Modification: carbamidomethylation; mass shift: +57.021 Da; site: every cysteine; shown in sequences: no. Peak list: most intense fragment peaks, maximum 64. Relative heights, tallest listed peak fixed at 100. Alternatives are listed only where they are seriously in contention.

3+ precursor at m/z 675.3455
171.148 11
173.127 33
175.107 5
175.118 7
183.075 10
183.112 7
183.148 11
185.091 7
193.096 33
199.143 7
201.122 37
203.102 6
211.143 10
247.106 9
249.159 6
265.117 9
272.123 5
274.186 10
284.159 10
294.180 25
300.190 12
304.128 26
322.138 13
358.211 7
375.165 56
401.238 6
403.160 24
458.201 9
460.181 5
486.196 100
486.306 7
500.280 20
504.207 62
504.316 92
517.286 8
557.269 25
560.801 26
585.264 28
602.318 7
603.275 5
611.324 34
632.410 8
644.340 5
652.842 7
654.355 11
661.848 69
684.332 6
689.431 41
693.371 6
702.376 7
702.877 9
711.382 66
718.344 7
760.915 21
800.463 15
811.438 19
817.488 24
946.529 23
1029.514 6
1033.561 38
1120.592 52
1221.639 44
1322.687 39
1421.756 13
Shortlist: {"[Gln->pyro-Glu]-QAGYTVVTTSSEQGKPLFK": "99%"}
Modifications: cyclisation to pyroglutamate on the N-terminus
Formula: C91H142N22O30
Monoisotopic mass: 2023.0262 Da
Share of listed intensity explained: 88%
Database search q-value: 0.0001
Neutral mass: 2023.015 Da
Order taken from the database: Q1-A2, G3-Y4, P16-L17, F18-K19
Assignments: 171.148 -> internal VV-CO, 173.127 -> internal TV-CO, 175.107 -> internal TT-CO, 183.075 -> b2, 183.112 -> internal TV-H2O, 183.148 -> internal PL-CO, 185.091 -> internal TT-H2O, 199.143 -> internal VV, 201.122 -> internal TV, 203.102 -> internal TT, 211.143 -> internal PL, 247.106 -> internal YT-H2O, 265.117 -> internal YT, 294.180 -> y2, 300.190 -> internal TVV, 304.128 -> internal GYT-H2O, 322.138 -> internal GYT, 358.211 -> internal PLF, 375.165 -> a4, 401.238 -> internal TVVT, 403.160 -> b4, 486.196 -> b5-H2O, 486.306 -> y4-H2O, 504.207 -> b5, 504.316 -> y4, 517.286 -> y9++, 560.801 -> y10++, 585.264 -> b6-H2O, 602.318 -> y11-H2O++, 603.275 -> b6, 611.324 -> y11++, 632.410 -> y5, 652.842 -> y12-H2O++, 661.848 -> y12++, 684.332 -> b7-H2O, 689.431 -> y6, 702.376 -> y13-H2O++, 702.877 -> y13-H2O++ iso1, 711.382 -> y13++, 760.915 -> y14++, 800.463 -> y7-NH3, 811.438 -> y15++, 817.488 -> y7, 946.529 -> y8, 1033.561 -> y9, 1120.592 -> y10, 1221.639 -> y11, 1322.687 -> y12, 1421.756 -> y13

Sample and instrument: The proteins underwent trypsin digestion. Fragment spectra were generated by HCD and measured on Orbitrap Fusion Lumos.